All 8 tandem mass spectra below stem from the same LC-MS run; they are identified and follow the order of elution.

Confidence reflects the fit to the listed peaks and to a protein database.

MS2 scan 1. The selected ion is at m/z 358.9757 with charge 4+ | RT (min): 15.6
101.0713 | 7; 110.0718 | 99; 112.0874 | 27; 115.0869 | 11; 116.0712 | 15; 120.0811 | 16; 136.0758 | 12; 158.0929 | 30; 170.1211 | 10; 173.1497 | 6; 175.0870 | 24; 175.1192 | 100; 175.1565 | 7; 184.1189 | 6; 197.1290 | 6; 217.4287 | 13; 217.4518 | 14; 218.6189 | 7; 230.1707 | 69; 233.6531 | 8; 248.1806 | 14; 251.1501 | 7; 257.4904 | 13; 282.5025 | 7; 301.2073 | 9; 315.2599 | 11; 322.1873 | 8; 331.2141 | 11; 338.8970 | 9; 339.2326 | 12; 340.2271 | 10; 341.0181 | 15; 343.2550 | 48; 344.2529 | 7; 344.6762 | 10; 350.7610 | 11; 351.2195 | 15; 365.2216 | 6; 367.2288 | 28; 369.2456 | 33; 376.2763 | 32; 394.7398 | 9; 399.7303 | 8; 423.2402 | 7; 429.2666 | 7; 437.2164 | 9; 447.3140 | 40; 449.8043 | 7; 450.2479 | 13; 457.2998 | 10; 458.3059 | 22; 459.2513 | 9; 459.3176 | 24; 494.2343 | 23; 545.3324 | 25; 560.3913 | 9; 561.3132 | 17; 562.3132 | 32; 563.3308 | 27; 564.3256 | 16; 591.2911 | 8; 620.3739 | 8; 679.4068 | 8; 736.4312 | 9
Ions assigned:
* 110.0718 = imm. H
* 230.1707 = cleaved tag
* 447.3140 = y2
* 376.2763 = y1
* 367.2288 = b1
* 450.2479 = QHLA internal
* 339.2326 = a1
* 736.4312 = b5
* 560.3913 = y3
* 322.1873 = HLA internal
* 101.0713 = imm. Q
* 184.1189 = b1++
Leading candidate: [TMT6plex]-HLAGQHLAK[TMT6plex]
ID confidence: 0.99
Modified residues: a TMT 6/10/11-plex tag on the N-terminus and a TMT 6/10/11-plex tag on K9 | Precursor neutral mass: 1431.874 Da | Stretches of unproven order: L2-Q5

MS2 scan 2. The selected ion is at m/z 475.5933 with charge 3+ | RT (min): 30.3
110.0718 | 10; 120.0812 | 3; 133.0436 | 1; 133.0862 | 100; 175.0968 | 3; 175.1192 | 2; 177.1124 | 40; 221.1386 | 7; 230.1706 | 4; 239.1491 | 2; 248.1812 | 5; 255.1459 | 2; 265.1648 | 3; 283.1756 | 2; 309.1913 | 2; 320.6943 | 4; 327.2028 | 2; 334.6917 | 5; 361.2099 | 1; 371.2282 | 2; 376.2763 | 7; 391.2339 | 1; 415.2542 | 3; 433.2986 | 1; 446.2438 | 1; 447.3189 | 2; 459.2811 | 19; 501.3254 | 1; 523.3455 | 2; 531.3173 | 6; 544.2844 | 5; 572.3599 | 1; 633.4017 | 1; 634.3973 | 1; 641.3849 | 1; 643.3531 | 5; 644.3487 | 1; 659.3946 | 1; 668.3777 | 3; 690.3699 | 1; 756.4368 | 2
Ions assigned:
* 376.2763 = y1
* 230.1706 = cleaved tag
* 120.0812 = imm. F
* 447.3189 = y2
* 446.2438 = b2
* 690.3699 = b4
* 133.0436 = imm. C(cam)
Leading candidate: [TMT6plex]-TDPFC[Carbamidomethyl]QAK[TMT6plex]
ID confidence: 0.90
Modified residues: a TMT 6/10/11-plex tag on the N-terminus, carbamidomethylation on C5 and a TMT 6/10/11-plex tag on K8 | Precursor neutral mass: 1423.758 Da | Stretches of unproven order: T1-D2, P3-F4, C5-Q6

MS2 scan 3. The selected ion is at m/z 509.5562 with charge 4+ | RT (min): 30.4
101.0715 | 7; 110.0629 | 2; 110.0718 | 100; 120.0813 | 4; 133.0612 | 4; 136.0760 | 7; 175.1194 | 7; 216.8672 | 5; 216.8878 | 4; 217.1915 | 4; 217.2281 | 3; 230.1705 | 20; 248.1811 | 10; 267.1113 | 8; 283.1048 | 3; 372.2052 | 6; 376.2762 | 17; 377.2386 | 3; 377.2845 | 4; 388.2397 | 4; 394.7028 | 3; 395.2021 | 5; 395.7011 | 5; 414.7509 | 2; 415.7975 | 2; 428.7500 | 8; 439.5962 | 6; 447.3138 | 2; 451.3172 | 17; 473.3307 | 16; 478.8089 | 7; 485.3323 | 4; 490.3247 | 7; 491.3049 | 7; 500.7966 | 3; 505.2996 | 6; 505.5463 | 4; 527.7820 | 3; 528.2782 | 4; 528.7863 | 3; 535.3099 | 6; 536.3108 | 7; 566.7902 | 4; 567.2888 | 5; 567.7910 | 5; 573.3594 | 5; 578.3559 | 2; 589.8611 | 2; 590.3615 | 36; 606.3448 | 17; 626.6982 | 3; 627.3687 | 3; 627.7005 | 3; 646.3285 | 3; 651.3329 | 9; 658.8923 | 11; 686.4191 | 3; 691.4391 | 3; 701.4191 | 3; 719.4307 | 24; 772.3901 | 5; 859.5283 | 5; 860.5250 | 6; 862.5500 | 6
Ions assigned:
* 110.0718 = imm. H
* 590.3615 = y6++
* 719.4307 = b4
* 230.1705 = cleaved tag
* 451.3172 = y4++
* 376.2762 = y1
* 473.3307 = y2
* 658.8923 = y7++
* 428.7500 = b5++
* 136.0760 = imm. Y
* 101.0715 = imm. Q
* 490.3247 = b2
* 439.5962 = y7+++
* 505.2996 = parent-NH3++++
* 567.7910 = b7++
* 573.3594 = b3-H2O
* 505.5463 = parent-NH3++++ M+1
* 120.0813 = imm. F
* 377.2386 = b1
* 701.4191 = b4-H2O
* 691.4391 = a4
* 415.7975 = y3++
Leading candidate: [TMT6plex]-FLTQHYDAK[TMT6plex]PK[TMT6plex]
ID confidence: 0.99
Modified residues: a TMT 6/10/11-plex tag on the N-terminus, a TMT 6/10/11-plex tag on K9 and a TMT 6/10/11-plex tag on K11 | Precursor neutral mass: 2034.196 Da | Stretches of unproven order: T3-Q4, Y6-D7

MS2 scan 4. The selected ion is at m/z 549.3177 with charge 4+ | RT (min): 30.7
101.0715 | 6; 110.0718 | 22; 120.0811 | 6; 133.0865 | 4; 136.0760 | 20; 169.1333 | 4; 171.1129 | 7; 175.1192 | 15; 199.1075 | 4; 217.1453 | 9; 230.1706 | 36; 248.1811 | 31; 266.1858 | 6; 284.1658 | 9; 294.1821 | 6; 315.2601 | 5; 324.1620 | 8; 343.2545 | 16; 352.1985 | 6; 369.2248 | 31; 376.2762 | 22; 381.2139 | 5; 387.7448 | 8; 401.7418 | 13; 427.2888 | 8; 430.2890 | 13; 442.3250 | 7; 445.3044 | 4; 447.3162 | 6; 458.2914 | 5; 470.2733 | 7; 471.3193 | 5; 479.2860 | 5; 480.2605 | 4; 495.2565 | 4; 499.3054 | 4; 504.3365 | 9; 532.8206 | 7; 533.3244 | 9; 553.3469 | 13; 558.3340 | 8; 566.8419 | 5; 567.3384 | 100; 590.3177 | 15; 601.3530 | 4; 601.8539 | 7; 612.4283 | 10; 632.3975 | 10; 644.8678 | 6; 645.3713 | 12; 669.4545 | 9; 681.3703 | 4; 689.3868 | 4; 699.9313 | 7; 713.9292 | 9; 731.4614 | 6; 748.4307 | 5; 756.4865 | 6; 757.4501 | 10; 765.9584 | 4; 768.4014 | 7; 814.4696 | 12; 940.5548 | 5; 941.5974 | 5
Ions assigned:
* 567.3384 = b6++
* 230.1706 = cleaved tag
* 369.2248 = y3
* 343.2545 = b1
* 175.1192 = y1
* 590.3177 = b3
* 430.2890 = b2
* 814.4696 = b11++
* 757.4501 = b10++
* 284.1658 = y5++
* 713.9292 = b9++
* 558.3340 = b6-H2O++
* 470.2733 = y4
* 768.4014 = y7
* 171.1129 = PT-CO internal
* 294.1821 = PPV internal
* 352.1985 = y3-NH3
* 315.2601 = a1
* 381.2139 = PPVS internal
* 495.2565 = PPVSN internal
* 199.1075 = PT internal
* 681.3703 = y6
* 689.3868 = b4
Leading candidate: [TMT6plex]-ISC[Carbamidomethyl]VSK[TMT6plex]PPVSNPTPPR
ID confidence: 0.99
Modified residues: a TMT 6/10/11-plex tag on the N-terminus, carbamidomethylation on C3 and a TMT 6/10/11-plex tag on K6 | Protein: mitogen-activated protein kinase kinase (Map2k3, F7EXM7) | Precursor neutral mass: 2193.242 Da | Stretches of unproven order: S5-K6, P7-V9

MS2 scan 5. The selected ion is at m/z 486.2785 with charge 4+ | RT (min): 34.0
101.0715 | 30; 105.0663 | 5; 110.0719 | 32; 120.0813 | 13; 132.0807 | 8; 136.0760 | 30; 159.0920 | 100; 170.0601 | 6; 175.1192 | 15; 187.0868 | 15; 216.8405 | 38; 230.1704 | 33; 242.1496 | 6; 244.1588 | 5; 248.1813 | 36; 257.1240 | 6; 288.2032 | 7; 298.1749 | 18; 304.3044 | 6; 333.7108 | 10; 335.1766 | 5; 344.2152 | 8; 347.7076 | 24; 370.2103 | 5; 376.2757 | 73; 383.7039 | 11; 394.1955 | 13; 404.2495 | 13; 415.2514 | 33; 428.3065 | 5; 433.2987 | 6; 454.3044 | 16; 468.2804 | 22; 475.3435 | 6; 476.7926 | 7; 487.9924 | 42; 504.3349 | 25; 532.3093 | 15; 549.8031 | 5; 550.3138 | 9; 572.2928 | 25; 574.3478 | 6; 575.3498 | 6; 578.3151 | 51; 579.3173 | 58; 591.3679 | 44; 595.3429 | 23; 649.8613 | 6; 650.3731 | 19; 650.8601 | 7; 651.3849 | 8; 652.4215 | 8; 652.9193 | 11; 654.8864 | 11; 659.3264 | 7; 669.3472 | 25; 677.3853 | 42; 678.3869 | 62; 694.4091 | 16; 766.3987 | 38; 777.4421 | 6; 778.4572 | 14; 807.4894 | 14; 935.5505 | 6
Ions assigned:
* 677.3853 = b10-NH3++
* 766.3987 = y6
* 230.1704 = cleaved tag
* 110.0719 = imm. H
* 101.0715 = imm. Q
* 136.0760 = imm. Y
* 572.2928 = y4
* 669.3472 = y5
* 347.7076 = b4++
* 595.3429 = b3
* 468.2804 = b6++
* 298.1749 = b3++
* 694.4091 = b4
* 532.3093 = b7++
* 175.1192 = y1
* 807.4894 = b5
* 404.2495 = b5++
* 383.7039 = y6++
* 935.5505 = b6
* 335.1766 = y5++
* 370.2103 = IQQ internal
Leading candidate: [TMT6plex]-IHDVIQQLPPPHYR
ID confidence: 0.99
Modified residues: a TMT 6/10/11-plex tag on the N-terminus | Protein: Rho GTPase activating protein 32 (Arhgap32, A0ABK0LN08) | Precursor neutral mass: 1941.085 Da | Stretches of unproven order: I1-D3, P11-Y13

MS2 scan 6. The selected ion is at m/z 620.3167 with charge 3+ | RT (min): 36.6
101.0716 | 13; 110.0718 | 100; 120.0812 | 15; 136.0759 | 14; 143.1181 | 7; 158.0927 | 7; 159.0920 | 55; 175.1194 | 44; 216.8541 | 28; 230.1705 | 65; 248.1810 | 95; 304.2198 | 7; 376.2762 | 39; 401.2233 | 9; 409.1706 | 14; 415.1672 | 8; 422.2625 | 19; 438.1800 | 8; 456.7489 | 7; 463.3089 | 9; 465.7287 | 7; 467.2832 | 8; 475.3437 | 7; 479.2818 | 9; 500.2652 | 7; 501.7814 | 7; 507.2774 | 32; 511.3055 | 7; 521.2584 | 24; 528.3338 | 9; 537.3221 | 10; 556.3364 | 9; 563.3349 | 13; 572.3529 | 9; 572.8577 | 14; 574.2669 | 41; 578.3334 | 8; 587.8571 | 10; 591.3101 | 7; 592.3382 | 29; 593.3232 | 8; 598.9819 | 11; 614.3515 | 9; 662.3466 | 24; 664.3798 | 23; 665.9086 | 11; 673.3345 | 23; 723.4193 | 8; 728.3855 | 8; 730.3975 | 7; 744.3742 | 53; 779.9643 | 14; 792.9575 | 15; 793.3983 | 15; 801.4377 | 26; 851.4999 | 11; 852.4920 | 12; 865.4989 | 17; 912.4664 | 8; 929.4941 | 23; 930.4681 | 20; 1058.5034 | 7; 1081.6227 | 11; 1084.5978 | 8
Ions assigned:
* 110.0718 = imm. H
* 230.1705 = cleaved tag
* 159.0920 = imm. W
* 744.3742 = b6
* 175.1194 = y1
* 574.2669 = b4
* 801.4377 = y6
* 664.3798 = y5
* 929.4941 = y7
* 673.3345 = b5
* 930.4681 = b7
* 120.0812 = imm. F
* 101.0716 = imm. Q
* 563.3349 = y4
* 401.2233 = y6++
* 912.4664 = y7-NH3
* 158.0927 = y1-NH3
* 1058.5034 = b8
Leading candidate: [TMT6plex]-GDGDVAWQHTQLFR
ID confidence: 0.90
Modified residues: a TMT 6/10/11-plex tag on the N-terminus | Protein: Peptide-N(4)-(N-acetyl-beta-glucosaminyl)asparagine amidase (Ngly1, Q5XI55) | Precursor neutral mass: 1857.928 Da | Stretches of unproven order: G1-D4, Q11-F13

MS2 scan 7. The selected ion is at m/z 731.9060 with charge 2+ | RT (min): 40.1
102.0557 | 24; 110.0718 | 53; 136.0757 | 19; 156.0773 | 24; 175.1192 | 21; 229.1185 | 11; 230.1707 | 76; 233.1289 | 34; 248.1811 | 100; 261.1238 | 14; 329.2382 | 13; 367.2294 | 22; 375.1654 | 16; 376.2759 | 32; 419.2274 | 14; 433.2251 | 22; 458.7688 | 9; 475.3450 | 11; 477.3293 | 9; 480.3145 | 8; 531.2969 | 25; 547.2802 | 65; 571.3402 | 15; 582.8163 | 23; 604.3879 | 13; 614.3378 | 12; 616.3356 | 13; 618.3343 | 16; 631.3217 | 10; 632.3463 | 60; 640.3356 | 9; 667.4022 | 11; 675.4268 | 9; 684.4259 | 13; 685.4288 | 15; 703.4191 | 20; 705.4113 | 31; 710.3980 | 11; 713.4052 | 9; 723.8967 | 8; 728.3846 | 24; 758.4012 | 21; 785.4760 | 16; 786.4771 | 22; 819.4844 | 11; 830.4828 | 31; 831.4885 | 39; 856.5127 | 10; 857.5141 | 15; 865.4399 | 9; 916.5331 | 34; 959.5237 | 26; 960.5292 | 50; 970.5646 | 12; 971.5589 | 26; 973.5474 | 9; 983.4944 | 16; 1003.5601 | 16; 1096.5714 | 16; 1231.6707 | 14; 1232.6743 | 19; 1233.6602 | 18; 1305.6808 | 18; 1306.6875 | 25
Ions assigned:
* 230.1707 = cleaved tag
* 110.0718 = imm. H
* 705.4113 = y6
* 367.2294 = b1
* 175.1192 = y1
* 758.4012 = b4
* 136.0757 = imm. Y
* 1096.5714 = y9
* 983.4944 = y8
* 480.3145 = b2
Leading candidate: [TMT6plex]-HLYDFVGNIR
ID confidence: 0.90
Modified residues: a TMT 6/10/11-plex tag on the N-terminus | Protein: Phospholipid-transporting ATPase (Atp8a1, A6JDA0) | Precursor neutral mass: 1461.797 Da | Stretches of unproven order: Y3-D4, F5-I9

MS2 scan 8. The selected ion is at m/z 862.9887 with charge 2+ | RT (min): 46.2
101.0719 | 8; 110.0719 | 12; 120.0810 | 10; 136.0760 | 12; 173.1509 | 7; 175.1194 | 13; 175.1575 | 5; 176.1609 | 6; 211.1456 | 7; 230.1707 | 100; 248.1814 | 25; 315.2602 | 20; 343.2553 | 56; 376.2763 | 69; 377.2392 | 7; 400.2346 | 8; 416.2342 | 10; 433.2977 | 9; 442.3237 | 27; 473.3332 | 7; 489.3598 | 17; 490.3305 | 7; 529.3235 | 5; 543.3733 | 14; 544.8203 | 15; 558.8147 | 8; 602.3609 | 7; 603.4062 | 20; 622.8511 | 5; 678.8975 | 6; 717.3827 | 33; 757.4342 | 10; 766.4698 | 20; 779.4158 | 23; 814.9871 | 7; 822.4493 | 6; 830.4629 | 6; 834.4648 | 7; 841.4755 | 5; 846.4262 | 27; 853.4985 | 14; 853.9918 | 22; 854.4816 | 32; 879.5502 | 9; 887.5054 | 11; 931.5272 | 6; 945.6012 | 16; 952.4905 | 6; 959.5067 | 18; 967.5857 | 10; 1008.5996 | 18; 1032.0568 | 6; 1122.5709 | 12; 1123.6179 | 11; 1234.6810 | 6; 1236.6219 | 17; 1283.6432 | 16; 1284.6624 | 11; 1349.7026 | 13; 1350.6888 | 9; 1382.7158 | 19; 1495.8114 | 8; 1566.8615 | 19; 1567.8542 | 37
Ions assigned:
* 230.1707 = cleaved tag
* 376.2763 = y1
* 343.2553 = b1
* 717.3827 = b4
* 854.4816 = parent-NH3++
* 846.4262 = b5
* 442.3237 = b2
* 853.9918 = parent-H2O++
* 766.4698 = y4
* 603.4062 = y3
* 315.2602 = a1
* 1382.7158 = y9
* 959.5067 = b6
* 1008.5996 = y6
* 489.3598 = y2
* 1236.6219 = b8
* 1283.6432 = y8
* 1349.7026 = b9
* 136.0760 = imm. Y
* 1122.5709 = b7
* 1123.6179 = y7
* 879.5502 = y5
* 602.3609 = b3
Leading candidate: [TMT6plex]-LVC[Carbamidomethyl]DEIYNIK[TMT6plex]
ID confidence: 0.99
Modified residues: a TMT 6/10/11-plex tag on the N-terminus, carbamidomethylation on C3 and a TMT 6/10/11-plex tag on K10 | Precursor neutral mass: 1723.963 Da | Stretches of unproven order: none

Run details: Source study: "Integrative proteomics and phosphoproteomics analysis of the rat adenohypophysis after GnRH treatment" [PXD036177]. Derived from Rattus norvegicus. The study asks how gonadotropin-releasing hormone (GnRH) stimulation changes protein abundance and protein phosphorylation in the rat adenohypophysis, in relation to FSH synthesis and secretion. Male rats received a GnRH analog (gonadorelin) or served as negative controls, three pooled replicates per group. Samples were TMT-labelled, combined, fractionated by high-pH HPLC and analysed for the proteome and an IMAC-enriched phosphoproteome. The protein sample was treated with trypsin for digestion. Fragment spectra were generated by HCD and measured on Q Exactive HF.